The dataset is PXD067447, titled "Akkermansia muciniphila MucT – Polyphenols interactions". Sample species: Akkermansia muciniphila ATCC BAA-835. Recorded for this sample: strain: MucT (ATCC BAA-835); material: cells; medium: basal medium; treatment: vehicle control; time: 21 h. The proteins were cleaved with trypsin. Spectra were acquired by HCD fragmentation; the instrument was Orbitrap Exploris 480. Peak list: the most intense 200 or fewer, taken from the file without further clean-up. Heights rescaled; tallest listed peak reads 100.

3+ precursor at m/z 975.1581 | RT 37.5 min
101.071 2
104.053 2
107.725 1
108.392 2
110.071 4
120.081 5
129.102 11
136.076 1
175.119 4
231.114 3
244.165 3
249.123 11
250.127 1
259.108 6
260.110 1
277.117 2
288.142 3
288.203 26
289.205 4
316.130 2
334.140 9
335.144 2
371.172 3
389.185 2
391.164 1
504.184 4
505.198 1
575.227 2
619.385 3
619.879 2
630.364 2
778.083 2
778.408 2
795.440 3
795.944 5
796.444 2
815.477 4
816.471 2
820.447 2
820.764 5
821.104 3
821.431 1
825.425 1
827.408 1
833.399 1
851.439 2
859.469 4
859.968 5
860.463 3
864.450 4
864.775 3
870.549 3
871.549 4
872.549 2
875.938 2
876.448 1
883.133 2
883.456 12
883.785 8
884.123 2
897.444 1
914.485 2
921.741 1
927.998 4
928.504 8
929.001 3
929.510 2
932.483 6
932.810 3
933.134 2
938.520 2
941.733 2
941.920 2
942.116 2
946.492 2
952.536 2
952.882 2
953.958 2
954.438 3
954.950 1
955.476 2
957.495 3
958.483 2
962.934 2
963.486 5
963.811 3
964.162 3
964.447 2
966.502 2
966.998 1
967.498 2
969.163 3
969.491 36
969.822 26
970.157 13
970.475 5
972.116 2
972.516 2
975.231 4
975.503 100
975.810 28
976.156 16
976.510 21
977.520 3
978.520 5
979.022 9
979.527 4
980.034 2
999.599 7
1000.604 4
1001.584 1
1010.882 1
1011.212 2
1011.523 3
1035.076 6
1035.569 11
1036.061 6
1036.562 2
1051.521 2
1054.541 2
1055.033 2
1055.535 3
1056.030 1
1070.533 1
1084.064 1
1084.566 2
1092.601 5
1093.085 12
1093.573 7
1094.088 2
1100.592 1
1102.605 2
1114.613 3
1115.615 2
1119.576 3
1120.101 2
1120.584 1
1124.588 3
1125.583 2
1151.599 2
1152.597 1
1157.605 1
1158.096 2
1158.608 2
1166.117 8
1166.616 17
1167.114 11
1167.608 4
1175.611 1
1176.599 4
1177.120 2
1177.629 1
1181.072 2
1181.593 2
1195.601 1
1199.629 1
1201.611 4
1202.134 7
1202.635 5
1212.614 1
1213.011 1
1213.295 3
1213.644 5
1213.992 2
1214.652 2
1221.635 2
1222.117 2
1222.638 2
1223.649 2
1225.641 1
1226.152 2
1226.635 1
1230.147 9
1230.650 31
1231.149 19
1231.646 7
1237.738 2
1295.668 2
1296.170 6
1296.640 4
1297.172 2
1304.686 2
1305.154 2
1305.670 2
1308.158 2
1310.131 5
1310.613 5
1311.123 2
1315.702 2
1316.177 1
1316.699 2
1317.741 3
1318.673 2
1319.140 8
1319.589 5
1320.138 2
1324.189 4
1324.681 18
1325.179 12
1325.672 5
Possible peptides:
- EFGMGAFDLTHQGRYVDALGKLNDLR: very strong
Molecular formula: C129H199N37O39S
Calculated monoisotopic mass: 2922.4447 Da
Precursor mass error: +2.7 ppm
Explained intensity: 38%
Cleavages seen: 17 of 25
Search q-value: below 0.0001
Protein's organism: Akkermansia muciniphila
Precursor neutral mass: 2922.452 Da
Order not fixed by the main ion series: E1-F2, G13-V16, A18-L19, G20-K21, L22-D24
Assigned peaks:
ion	m/z
y1	175.12
y2	288.20
y5	630.36
y7	815.48
y9	999.60
y10	1114.61
y14^2+	795.44
y15^2+	859.47
y16^2+	928.00
y17^2+	978.52
y18^2+	1035.08
y19^2+	1092.60
y20^2+	1166.12
y21^2+	1201.61
y22^2+	1230.15
y23^2+	1295.67
y24^2+	1324.19
b2	277.12
b3	334.14
b17^2+	962.93
y19-NH3^2+	1084.06
y20-NH3^2+	1157.61
y22-NH3^2+	1221.64
b2-H2O	259.11
b3-H2O	316.13
b5-H2O	504.18
b6-H2O	575.23
b17-NH3^2+	954.44
b22-NH3^2+	1195.60
b24-NH3^2+	1310.13
a2	249.12
prec-H2O^3+	969.16
prec-NH3^3+	969.49
int. GAFD	391.16
immonium Q	101.07
immonium M	104.05
immonium H	110.07
immonium F	120.08
immonium Y	136.08
a2 13C	250.13
b2-H2O 13C	260.11
y2 13C	289.21
b3 13C	335.14
y14^2+ 13C	795.94
y14^2+ 13C2	796.44
y15^2+ 13C	859.97
y15^2+ 13C2	860.46
y16^2+ 13C	928.50
y16^2+ 13C2	929.00
y16^2+ 13C3	929.51
prec-NH3^3+ 13C	969.82
prec-NH3^3+ 13C2	970.16
y17^2+ 13C	979.02
y17^2+ 13C2	979.53
y17^2+ 13C3	980.03
y9 13C	1000.60
y18^2+ 13C	1035.57
y18^2+ 13C2	1036.06
y18^2+ 13C3	1036.56
y19-NH3^2+ 13C	1084.57
y10 13C	1115.62
y20^2+ 13C	1166.62
y20^2+ 13C2	1167.11
y20^2+ 13C3	1167.61